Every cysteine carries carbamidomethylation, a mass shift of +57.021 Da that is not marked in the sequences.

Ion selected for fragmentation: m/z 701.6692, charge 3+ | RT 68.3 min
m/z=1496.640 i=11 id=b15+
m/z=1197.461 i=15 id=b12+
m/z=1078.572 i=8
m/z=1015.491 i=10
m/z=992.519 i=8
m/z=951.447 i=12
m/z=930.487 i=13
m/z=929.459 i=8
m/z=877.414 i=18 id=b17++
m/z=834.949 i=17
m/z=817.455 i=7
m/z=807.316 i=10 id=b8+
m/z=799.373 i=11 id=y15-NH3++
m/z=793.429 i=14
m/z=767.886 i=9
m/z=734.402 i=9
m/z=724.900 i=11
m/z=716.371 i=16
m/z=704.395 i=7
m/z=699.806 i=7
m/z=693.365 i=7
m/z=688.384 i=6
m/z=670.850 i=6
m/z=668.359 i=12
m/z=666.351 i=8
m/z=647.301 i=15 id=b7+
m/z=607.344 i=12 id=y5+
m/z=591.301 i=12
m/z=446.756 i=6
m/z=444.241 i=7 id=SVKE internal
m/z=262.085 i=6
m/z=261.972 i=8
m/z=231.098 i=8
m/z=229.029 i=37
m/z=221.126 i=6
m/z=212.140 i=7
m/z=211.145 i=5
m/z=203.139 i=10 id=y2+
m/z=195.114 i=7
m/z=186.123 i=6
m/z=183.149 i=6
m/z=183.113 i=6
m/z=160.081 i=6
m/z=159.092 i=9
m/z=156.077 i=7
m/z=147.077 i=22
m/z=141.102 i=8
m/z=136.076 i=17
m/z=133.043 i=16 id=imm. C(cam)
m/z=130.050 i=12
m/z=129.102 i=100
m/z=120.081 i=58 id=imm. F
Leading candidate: KSSDASACSSSEISVKEFLA - highly likely
Chemical formula: C87H143N23O35S
Calculated monoisotopic mass: 2101.9838 Da
Backbone bonds with an ion: 6 of 19
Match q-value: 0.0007
Species: Homo sapiens
Neutral mass: 2101.986 Da
Order taken from the database: K1-A7, S9-E12, I13-V15, K16-E17, L19-A20

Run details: The material is from Homo sapiens. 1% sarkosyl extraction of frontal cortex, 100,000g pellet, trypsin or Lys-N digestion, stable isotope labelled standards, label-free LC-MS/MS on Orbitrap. Experimental condition: material: frontal cortex; clinical group: Alzheimer's disease. Cleavage enzyme: Lys-N. Peptides were fragmented with HCD and the spectra were recorded on Orbitrap Eclipse.